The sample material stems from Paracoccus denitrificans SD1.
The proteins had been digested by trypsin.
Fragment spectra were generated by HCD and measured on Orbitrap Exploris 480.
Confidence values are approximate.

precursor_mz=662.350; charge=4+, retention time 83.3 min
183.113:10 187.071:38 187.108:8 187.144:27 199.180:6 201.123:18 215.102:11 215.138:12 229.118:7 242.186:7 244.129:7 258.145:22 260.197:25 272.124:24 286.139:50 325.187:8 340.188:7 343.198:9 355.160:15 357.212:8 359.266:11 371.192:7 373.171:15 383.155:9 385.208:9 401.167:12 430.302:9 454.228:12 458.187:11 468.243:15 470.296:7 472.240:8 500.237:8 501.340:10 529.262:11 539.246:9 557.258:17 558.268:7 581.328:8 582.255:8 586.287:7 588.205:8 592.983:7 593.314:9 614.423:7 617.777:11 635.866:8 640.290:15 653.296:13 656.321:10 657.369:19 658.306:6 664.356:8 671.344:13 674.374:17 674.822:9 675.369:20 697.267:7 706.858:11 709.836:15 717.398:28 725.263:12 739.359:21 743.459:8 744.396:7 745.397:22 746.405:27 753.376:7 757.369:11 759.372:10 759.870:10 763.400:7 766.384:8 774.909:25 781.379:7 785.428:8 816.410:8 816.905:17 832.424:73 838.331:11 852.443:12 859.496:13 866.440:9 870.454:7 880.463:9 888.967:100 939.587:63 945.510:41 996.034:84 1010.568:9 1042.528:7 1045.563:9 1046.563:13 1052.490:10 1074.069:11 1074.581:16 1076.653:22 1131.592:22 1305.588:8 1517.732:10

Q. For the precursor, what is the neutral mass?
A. 2645.371 Da, found by subtracting 1.00728 from the m/z and multiplying the difference by 4.

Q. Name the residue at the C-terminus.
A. Lysine, symbol K.

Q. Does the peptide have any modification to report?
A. No, none.

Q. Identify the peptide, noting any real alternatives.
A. VGEVDGVTIIDDYGHHPVEIAAVLK (99%)

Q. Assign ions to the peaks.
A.
mz,ion
888.967,y16(2+)
996.034,y18(2+)
832.424,y15(2+)
939.587,y9
286.139,b3
945.510,y17(2+)
187.071,int. GE
717.398,y13(2+)
187.144,int. TI-CO
260.197,y2
774.909,y14(2+)
272.124,int. VDG
1131.592,y21(2+)
1076.653,y10
258.145,a3
739.359,b8-H2O
201.123,int. VT
557.258,b6
373.171,int. DGVT
215.138,int. TI
852.443,b9-H2O
401.167,int. GEVD
359.266,y3
1074.069,y20(2+)
529.262,a6
215.102,int. VD
757.369,b8
656.321,b7
501.340,y5
183.113,int. VT-H2O
593.314,y16(3+) M+1
1045.563,y19(2+)
385.208,b4
880.463,y16-NH3(2+)
430.302,y4
539.246,b6-H2O
635.866,y12(2+)
500.237,b5
743.459,y7
472.240,a5
581.328,int. PVEIAA
664.356,y18(3+)
187.108,int. VD-CO
357.212,a4
470.296,y9(2+)
229.118,int. EV
371.192,int. VDGV
592.983,y16(3+)
242.186,y2-H2O
614.423,y6
870.454,b9
Probably co-isolated: LGIPLKEQMILAGIEGAEGAPAEGRK, 4+, precursor 662.87. Ions: y6 657.369, y8 785.428, b9 1010.568, y11 1042.528